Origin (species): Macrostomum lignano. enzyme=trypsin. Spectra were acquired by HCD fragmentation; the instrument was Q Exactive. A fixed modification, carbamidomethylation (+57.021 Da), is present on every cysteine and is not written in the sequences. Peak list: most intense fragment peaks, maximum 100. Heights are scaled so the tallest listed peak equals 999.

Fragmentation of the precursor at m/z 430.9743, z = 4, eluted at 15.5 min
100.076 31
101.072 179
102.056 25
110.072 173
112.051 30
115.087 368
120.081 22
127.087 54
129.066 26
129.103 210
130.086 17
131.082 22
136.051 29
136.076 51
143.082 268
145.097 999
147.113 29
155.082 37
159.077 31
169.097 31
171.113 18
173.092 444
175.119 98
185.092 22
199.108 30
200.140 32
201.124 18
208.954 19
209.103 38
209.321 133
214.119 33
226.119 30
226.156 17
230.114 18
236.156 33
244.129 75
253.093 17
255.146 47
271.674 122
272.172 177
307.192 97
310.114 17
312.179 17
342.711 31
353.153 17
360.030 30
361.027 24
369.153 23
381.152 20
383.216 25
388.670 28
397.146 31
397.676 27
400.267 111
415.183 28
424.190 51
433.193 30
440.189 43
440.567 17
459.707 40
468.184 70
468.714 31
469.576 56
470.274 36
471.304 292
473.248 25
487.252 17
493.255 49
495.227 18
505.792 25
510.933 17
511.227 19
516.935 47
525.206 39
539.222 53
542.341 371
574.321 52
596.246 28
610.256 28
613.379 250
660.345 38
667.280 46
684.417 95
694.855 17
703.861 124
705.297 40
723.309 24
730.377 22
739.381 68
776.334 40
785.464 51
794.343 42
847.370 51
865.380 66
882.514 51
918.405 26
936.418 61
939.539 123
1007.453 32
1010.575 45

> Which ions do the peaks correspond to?
internal AG-CO 101.07; imm(H) 110.07; internal AA-CO 115.09; internal AG 129.07; internal AS-CO 131.08; internal AA 143.08; a2 145.10; b2-H2O 155.08; internal AS 159.08; internal PT-CO 171.11; b2 173.09; y1 175.12; internal PT 199.11; internal AK 200.14; internal HA 209.10; internal AAA 214.12; b3-H2O 226.12; internal KP 226.16; internal AAS 230.11; y4^2 236.16; b3 244.13; internal DH 253.09; y2-NH3 255.15; y5^2 271.67; y2 272.17; y6^2 307.19; internal GDH 310.11; y7^2 342.71; internal GDHA 381.15; y12^3 383.22; internal SGDH 397.15; y3 400.27; y14^3 440.57; b11-H2O^2 459.71; b11^2 468.71; y15^3 469.58; y10^2 470.27; y4 471.30; y16^3 493.26; y11^2 505.79; y17^3 516.94; y5 542.34; y12^2 574.32; y6 613.38; y14^2 660.35; y7 684.42; y15-H2O^2 694.86; y15^2 703.86; y16-H2O^2 730.38; y16^2 739.38; y8 785.46; y9 882.51; b11-H2O 918.41; b11 936.42; y10 939.54; y11 1010.58

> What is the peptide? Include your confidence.
TAAASGDHAGPTAAAAKPR
How sure: very high, 99%

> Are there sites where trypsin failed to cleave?
No missed sites.